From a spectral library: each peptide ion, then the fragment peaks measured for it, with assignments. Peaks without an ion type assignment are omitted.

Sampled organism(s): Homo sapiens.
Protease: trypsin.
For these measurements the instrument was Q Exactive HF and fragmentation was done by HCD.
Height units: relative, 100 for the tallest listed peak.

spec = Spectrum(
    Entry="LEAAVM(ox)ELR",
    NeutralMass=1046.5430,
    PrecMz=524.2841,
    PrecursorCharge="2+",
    mz_array=np.array([84.045,86.097,102.056,175.120,215.141,243.136,288.203,314.174,399.242,500.289,564.292,599.354,663.350,670.389,734.391,741.430,805.431]),
    intensity_array=np.array([8,100,11,22,33,21,8,6,4,4,6,5,6,6,6,18,13]),
    assignment=["immonium E-H2O","immonium L/I","immonium E","y1","a2","b2","y2","b3","y3-H2O","y4-CH4SO","y4","y5-CH4SO","y5","y6-CH4SO","y6","y7-CH4SO","y7"]
)
Match probability: 99%

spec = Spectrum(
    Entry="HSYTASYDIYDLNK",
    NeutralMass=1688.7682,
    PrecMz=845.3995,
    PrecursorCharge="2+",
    mz_array=np.array([129.103,130.087,136.076,147.114,197.103,225.099,244.130,261.157,279.099,374.242,388.163,392.183,471.198,489.272,542.240,560.250,647.281,652.334,765.417,836.396,880.450,907.365,925.374,1020.456,1038.460,1043.510,1130.544,1201.576,1302.635,1316.547]),
    intensity_array=np.array([44,11,25,22,14,100,15,45,11,26,18,12,12,26,12,13,10,26,18,30,10,12,38,11,20,9,17,19,16,22]),
    assignment=["y1-H2O","y1-NH3","immonium Y","y1","a2","b2","y2-NH3","y2","internal YD","y3","b3","internal YDI","b4-H2O","y4","b5-H2O","b5","b6","y5","y6","prec-H2O^2","y7","b8-H2O","b8","b9-H2O","b9","y8","y9","y10","y11","b11"]
)
Match probability: 99%

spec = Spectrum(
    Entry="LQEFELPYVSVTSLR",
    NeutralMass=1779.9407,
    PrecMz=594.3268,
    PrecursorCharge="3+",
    mz_array=np.array([136.076,175.121,242.151,476.287,575.359,662.388,760.391,761.455]),
    intensity_array=np.array([71,38,19,46,29,100,20,48]),
    assignment=["immonium Y","y1","b2","y4","y5","y6","b6","y7"]
)
Match probability: 99%

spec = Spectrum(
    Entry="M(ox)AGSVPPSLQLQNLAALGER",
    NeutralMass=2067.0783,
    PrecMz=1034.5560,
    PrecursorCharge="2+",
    mz_array=np.array([175.120,191.085,219.081,276.101,345.124,361.189,363.133,398.203,434.206,444.192,462.208,545.311,616.350,755.412,795.441,803.944,971.526,1084.606,1325.743,1412.758,1509.815,1606.863]),
    intensity_array=np.array([6,2,18,9,16,5,10,4,6,15,4,4,5,3,4,100,5,7,2,3,11,86]),
    assignment=["y1","a2","b2","b3","b4-H2O","y3","b4","b5-CH4SO","a5","b5-H2O","b5","y5","y6","y14^2","y15-NH3^2","y15^2","y9","y10","y12","y13","y14","y15"]
)
Match probability: 99%